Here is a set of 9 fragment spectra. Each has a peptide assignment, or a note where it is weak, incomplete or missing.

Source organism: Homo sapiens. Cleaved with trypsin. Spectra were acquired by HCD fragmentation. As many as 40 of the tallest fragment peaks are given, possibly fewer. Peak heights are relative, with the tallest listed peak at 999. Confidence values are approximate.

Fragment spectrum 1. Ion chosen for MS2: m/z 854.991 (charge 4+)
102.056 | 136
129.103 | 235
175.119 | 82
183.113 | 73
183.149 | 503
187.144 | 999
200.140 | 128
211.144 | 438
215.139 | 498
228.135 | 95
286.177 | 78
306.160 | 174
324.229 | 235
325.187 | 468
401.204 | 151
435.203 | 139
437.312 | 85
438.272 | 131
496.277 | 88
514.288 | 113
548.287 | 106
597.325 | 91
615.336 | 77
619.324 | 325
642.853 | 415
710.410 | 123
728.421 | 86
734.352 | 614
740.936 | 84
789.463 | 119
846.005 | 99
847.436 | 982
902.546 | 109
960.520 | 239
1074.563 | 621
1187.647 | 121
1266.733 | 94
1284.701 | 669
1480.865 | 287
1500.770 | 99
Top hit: TLADLTLLDSPIKVPLLLSEPINIIDALEMR (confidence 99%)
Calculated monoisotopic mass: 3415.9252 Da
Backbone bonds with an ion: 22 of 30
From protein: Apolipoprotein B-100 (APOB, P04114)
Protein's organism: Homo sapiens
Neutral mass: 3415.935 Da
Fragment ions: 102.056 immonium E; 175.119 y1; 183.149 int. PI-28; 187.144 a2; 200.140 int. IN-28; 211.144 int. PI; 215.139 b2; 228.135 int. IN; 286.177 b3; 306.160 y2; 324.229 int. PLL; 325.187 int. PIN; 401.204 b4; 435.203 y3; 437.312 int. PLLL; 438.272 int. PINI; 496.277 b5-18; 514.288 b5; 548.287 y4; 597.325 b6-18; 615.336 b6; 619.324 y5; 642.853 y11^2+; 710.410 b7-18; 728.421 b7; 734.352 y6; 740.936 b14^2+; 789.463 b15^2+; 846.005 b16^2+; 847.436 y7; 902.546 b17^2+; 960.520 y8; 1074.563 y9; 1187.647 y10; 1284.701 y11; 1480.865 b14; 1500.770 y13

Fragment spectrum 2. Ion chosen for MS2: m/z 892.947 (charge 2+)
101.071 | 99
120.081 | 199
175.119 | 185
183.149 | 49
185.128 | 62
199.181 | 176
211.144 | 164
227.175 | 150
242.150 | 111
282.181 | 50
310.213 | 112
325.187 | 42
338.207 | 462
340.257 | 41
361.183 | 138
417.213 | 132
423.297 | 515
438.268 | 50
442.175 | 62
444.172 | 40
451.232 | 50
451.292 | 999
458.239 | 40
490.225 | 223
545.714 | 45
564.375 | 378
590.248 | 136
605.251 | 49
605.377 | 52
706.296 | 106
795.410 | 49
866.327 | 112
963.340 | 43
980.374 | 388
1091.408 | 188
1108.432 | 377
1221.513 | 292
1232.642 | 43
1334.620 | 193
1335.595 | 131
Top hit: (-17.03)-QLLILLQNC(+57.02)TDEGER (confidence 99%)
Calculated monoisotopic mass: 1783.8774 Da
Backbone bonds with an ion: 11 of 14
From protein: Ribonuclease P/MRP protein subunit POP5 (POP5, Q969H6)
Protein's organism: Homo sapiens
Neutral mass: 1783.879 Da
Fragment ions: 101.071 immonium Q; 175.119 y1; 199.181 int. LL-28; 227.175 int. LL; 242.150 int. LQ; 310.213 a3; 338.207 b3; 340.257 int. LLI; 361.183 y3; 423.297 a4; 451.292 b4; 490.225 y4; 545.714 y9-18^2+; 564.375 b5; 605.251 y5; 706.296 y6; 866.327 y7; 963.340 y8-17; 980.374 y8; 1091.408 y9-17; 1108.432 y9; 1221.513 y10

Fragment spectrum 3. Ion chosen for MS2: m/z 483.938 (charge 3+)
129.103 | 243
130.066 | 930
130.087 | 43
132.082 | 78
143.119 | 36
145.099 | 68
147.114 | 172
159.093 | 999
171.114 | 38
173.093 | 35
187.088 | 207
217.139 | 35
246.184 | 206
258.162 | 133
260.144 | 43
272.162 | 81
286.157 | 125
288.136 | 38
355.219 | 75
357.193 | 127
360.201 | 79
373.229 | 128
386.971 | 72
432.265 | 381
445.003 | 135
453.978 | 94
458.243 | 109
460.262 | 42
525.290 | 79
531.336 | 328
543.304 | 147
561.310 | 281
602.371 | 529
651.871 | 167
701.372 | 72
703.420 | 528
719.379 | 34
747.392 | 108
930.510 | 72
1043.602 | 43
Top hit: KMISTWTAVWVK (confidence 99%)
Calculated monoisotopic mass: 1448.7850 Da
Backbone bonds with an ion: 10 of 11
From protein: Serine incorporator 2 (SERINC2, Q96SA4)
Protein's organism: Homo sapiens
Neutral mass: 1448.792 Da
Fragment ions: 129.103 y1-18; 130.087 y1-17; 143.119 int. AV-28; 145.099 int. TA-28; 147.114 y1; 159.093 immonium W; 171.114 int. AV; 173.093 int. TA; 246.184 y2; 258.162 int. VW-28; 260.144 b2; 272.162 int. TAV; 286.157 int. VW; 288.136 int. TW; 355.219 b3-18; 357.193 int. AVW; 373.229 b3; 432.265 y3; 458.243 int. WTAV; 460.262 b4; 531.336 y4; 543.304 b5-18; 561.310 b5; 602.371 y5; 703.420 y6; 747.392 b6

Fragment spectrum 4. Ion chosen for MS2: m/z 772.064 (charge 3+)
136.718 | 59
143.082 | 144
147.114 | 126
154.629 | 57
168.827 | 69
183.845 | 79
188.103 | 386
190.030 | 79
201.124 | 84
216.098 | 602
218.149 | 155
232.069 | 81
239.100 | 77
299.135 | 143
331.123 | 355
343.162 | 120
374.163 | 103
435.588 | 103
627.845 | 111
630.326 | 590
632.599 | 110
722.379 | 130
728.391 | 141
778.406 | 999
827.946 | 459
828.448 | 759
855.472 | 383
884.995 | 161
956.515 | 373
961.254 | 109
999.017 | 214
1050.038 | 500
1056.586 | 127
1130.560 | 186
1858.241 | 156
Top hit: NTTNDLVTAEAQVTPKPWEAK selected as M+1 (confidence 90%)
Calculated monoisotopic mass: 2312.1648 Da
Backbone bonds with an ion: 10 of 20
From protein: RecQ-mediated genome instability protein 1 (RMI1, Q9H9A7)
Protein's organism: Homo sapiens
Neutral mass: 2313.170 Da (M+1 peak)
Fragment ions: 147.114 y1; 188.103 a2; 201.124 y2-17; 216.098 b2; 218.149 y2; 299.135 b3-18; 331.123 int. TND; 343.162 int. NDL; 627.845 y11^2+; 630.326 y5; 778.406 y14^2+; 827.946 y15^2+; 828.448 y15^2+ isotope; 855.472 y7; 956.515 y8; 999.017 y18^2+

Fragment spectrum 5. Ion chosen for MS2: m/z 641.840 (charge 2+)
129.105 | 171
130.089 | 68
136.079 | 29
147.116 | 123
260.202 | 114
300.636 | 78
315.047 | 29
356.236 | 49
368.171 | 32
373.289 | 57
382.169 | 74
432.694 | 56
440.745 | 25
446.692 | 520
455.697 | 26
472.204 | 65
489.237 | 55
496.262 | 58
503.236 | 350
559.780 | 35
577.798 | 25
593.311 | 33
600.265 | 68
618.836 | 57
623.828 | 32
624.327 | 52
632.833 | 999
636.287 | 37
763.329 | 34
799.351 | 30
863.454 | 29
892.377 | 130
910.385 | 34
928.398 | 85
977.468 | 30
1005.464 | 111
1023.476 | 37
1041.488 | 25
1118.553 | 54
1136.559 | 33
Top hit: QLLEYQTM(+15.99)LK (confidence 50%)
Neutral mass: 1281.665 Da
Fragment ions: 136.079 immonium Y; 632.833 precursor-18^2+; 1005.464 b8-18; 1023.476 b8; 1118.553 b9-18; 1136.559 b9

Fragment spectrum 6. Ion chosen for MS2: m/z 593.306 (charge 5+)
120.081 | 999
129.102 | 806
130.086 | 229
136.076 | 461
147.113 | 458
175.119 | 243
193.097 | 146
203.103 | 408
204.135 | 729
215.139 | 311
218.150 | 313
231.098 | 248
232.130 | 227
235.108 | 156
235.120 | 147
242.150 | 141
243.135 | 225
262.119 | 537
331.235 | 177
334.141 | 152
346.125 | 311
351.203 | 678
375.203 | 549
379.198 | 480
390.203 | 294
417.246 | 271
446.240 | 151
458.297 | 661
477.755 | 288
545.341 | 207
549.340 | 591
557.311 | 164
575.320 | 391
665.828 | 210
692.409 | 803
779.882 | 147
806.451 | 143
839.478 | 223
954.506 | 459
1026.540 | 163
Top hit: KVEKIDDFKAEDFQIEGYNPHPTIK selected as M+1 (confidence 60%)
Neutral mass: 2961.494 Da (M+1 peak)
Fragment ions: 120.081 immonium F; 129.102 y1-18; 130.086 y1-17; 136.076 immonium Y; 147.113 y1; 458.297 y4; 692.409 y6; 806.451 y7; 1026.540 y9

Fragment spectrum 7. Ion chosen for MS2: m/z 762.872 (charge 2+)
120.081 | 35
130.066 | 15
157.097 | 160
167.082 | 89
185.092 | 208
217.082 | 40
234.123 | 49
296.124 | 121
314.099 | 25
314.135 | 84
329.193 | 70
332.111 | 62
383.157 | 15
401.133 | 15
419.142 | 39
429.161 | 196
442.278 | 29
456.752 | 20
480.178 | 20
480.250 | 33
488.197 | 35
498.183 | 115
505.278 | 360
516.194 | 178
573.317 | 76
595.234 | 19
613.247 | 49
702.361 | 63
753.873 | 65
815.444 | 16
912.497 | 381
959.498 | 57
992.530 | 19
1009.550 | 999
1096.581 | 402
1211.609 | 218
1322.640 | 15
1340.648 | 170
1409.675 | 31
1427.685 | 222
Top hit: PSEDSPPLEMLGPR (confidence 99%)
Calculated monoisotopic mass: 1523.7290 Da
Backbone bonds with an ion: 11 of 13
From protein: Inter-alpha-trypsin inhibitor heavy chain H1 (ITIH1, P19827)
Protein's organism: Homo sapiens
Neutral mass: 1523.729 Da
Fragment ions: 157.097 a2; 167.082 b2-18; 185.092 b2; 217.082 int. SE; 296.124 b3-18; 314.099 int. SED-18; 314.135 b3; 329.193 y3; 332.111 int. SED; 419.142 int. SEDS; 429.161 b4; 442.278 y4; 456.752 y8^2+; 488.197 a5; 498.183 b5-18; 505.278 y9^2+; 516.194 b5; 573.317 y5; 595.234 b6-18; 613.247 b6; 702.361 y6; 753.873 precursor-18^2+; 815.444 y7; 912.497 y8; 992.530 y9-17; 1009.550 y9; 1096.581 y10; 1211.609 y11; 1322.640 y12-18; 1340.648 y12; 1409.675 y13-18; 1427.685 y13

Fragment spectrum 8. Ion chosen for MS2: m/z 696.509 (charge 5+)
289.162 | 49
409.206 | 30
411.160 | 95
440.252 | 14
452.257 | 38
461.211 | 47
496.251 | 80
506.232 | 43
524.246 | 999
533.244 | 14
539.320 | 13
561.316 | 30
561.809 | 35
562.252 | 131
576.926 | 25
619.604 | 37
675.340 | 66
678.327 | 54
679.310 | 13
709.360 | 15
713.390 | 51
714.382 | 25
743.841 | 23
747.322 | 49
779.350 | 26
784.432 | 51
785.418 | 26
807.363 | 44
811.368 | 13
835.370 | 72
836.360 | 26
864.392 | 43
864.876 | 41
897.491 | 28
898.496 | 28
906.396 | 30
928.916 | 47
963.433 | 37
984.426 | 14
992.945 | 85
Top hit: KAAEAHVDAHYYEQNEQPTGTC(+57.02)AAC(+57.02)ITGDNR selected as M+1 (confidence 90%)
Calculated monoisotopic mass: 3476.5110 Da
Backbone bonds with an ion: 10 of 30
From protein: Adenosine kinase (ADK, P55263)
Protein's organism: Homo sapiens
Neutral mass: 3477.509 Da (M+1 peak)
Fragment ions: 289.162 y2; 461.211 y4; 562.252 y5; 619.604 b16^3+; 675.340 y6; 747.322 y14^2+; 807.363 b14^2+; 811.368 y15^2+; 835.370 y7; 864.392 b15^2+; 906.396 y8; 928.916 b16^2+; 984.426 b17-17^2+; 992.945 b17^2+

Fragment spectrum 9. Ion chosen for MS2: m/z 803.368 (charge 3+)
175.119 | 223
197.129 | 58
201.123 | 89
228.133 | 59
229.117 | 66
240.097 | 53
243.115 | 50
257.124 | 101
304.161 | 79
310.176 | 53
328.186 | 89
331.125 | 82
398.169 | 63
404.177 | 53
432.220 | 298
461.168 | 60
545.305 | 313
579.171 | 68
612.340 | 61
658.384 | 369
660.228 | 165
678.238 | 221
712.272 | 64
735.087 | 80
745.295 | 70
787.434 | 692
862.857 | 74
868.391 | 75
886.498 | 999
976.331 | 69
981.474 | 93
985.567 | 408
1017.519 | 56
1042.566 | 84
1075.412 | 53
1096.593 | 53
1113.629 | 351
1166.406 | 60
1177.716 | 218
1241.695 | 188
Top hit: TDSC(+57.02)DVNDC(+57.02)VQQVVELLQER selected as M+1 (confidence 90%)
Calculated monoisotopic mass: 2406.0791 Da
Backbone bonds with an ion: 12 of 19
From protein: Bifunctional 3'-phosphoadenosine 5'-phosphosulfate synthase 1 (PAPSS1, O43252)
Protein's organism: Homo sapiens
Neutral mass: 2407.082 Da (M+1 peak)
Fragment ions: 175.119 y1; 201.123 int. VE-28; 228.133 int. VQ; 229.117 int. VE; 257.124 int. QQ; 304.161 y2; 310.176 int. VVE-18; 328.186 int. VVE; 432.220 y3; 545.305 y4; 579.171 b5; 612.340 y10-18^2+; 658.384 y5; 660.228 b6-18; 678.238 b6; 787.434 y6; 886.498 y7; 985.567 y8; 1096.593 y9-17; 1113.629 y9; 1166.406 b10; 1241.695 y10